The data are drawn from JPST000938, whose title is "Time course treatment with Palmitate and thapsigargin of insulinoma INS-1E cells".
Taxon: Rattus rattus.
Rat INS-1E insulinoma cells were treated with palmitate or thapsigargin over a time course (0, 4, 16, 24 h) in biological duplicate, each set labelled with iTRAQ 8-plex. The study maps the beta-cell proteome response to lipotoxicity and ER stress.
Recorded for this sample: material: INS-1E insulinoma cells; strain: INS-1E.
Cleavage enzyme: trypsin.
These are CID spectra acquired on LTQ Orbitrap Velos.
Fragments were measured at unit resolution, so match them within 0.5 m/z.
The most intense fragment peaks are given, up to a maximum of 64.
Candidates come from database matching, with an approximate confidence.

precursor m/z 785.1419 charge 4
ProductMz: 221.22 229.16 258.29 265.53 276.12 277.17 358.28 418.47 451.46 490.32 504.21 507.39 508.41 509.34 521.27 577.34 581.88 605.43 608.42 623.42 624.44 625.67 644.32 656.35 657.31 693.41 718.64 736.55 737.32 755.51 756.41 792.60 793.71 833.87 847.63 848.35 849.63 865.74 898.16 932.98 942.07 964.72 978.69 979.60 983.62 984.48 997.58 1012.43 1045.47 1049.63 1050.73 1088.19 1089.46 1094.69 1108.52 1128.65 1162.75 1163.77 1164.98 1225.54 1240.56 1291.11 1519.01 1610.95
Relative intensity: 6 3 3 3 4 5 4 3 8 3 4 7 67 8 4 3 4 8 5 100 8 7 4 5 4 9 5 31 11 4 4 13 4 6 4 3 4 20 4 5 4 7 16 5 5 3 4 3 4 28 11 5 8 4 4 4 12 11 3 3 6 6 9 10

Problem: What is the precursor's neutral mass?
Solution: Take the m/z, subtract 1.00728, multiply what remains by 4, and you get 3136.538 Da.

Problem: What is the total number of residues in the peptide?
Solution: Peptide length = 22 residues.

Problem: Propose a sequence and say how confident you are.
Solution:
  (+304.21)-LC(+57.02)DVGEAIQEVM(+15.99)ESYEVEIDGK(+304.21)	99%

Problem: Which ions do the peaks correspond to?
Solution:
418.47 → b1
451.46 → y1
508.41 → y2
509.34 → y2 isotope
605.43 → y3-H2O
623.42 → y3
624.44 → y3 isotope
693.41 → b3
718.64 → y4-H2O
736.55 → y4
792.60 → b4
793.71 → b4 isotope
847.63 → y5-H2O
849.63 → b5
865.74 → y5
898.16 → b13^2
964.72 → y6
978.69 → b6
979.60 → b6 isotope
1045.47 → y15^2
1049.63 → b7
1050.73 → b7 isotope
1162.75 → b8
1519.01 → b11